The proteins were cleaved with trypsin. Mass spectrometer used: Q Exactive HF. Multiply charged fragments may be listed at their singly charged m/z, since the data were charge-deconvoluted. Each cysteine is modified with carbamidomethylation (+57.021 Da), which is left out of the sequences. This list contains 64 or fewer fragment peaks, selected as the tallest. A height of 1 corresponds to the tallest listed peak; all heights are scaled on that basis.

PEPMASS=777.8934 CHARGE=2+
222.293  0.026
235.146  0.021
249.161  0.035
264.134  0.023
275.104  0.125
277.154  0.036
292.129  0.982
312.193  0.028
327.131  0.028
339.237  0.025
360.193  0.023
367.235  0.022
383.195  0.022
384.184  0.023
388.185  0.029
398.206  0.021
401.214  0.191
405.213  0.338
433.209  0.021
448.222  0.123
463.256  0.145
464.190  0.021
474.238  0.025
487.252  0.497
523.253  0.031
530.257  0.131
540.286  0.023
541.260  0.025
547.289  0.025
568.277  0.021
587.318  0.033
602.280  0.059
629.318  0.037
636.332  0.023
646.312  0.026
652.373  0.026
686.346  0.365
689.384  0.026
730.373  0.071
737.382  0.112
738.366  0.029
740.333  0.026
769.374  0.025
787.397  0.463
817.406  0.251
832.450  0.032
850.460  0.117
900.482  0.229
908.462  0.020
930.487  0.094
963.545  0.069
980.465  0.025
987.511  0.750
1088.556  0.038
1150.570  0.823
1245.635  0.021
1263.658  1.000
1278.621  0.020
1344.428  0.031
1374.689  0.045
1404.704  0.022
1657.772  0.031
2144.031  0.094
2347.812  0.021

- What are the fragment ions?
  y3+ 401.214
y4+ 530.257
y6+ 686.346
y7+ 787.397
y8+ 900.482
y9+ 987.511
y10+ 1150.570
y11+ 1263.658
b2+ 292.129
b3+ 405.213
b4+ 568.277
y3-NH3+ 384.184
y12-NH3+ 1374.689
b2-NH3+ 275.104
b3-NH3+ 388.185
a2+ 264.134
a4+ 540.286
precursor-NH3++ 769.374
internal LY-CO 249.161
internal LY 277.154
internal GVEP 383.195

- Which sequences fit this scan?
  1. YQLYSLTGVEPER [99%]

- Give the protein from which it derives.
  Ubiquitin carboxyl-terminal hydrolase (BJF96_g10144, A0AA44W7X4), residues 30 to 42; the same sequence is also encoded elsewhere (other genes: 1).